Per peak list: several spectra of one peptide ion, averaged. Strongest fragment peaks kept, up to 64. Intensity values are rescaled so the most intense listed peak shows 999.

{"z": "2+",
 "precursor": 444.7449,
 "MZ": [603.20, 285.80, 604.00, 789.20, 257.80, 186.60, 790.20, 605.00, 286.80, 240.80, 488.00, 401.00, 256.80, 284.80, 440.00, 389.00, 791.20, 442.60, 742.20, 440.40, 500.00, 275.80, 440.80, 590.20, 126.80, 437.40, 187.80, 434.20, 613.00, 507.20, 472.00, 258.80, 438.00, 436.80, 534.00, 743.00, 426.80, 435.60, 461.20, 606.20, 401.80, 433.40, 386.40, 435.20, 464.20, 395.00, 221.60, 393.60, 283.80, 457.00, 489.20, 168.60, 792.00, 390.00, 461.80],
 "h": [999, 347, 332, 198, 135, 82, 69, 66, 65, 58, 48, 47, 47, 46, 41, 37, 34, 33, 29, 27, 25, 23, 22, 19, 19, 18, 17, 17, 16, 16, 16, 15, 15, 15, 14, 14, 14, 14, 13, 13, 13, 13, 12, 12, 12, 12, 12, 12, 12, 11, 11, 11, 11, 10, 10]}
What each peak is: a2 or y2-H2O (257.80), y2 (275.80), b2 (285.80), y3 (389.00), y3 iso1 (390.00), b3 (401.00), y4 (488.00), b4 (500.00), y5 (603.20), b6 (742.20), y6 (789.20), y6 iso1 (790.20)
Peptide matches:
  VWDVIEK | 99%
Molecular formula: C42H65N9O12 | Monoisotopic mass: 887.4753 Da | Bond coverage: 6 of 6 | Order taken from the database: none

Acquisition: The sample was sourced from Danio rerio. Fragmentation type: CID. Fragment m/z values are accurate only to about 0.5.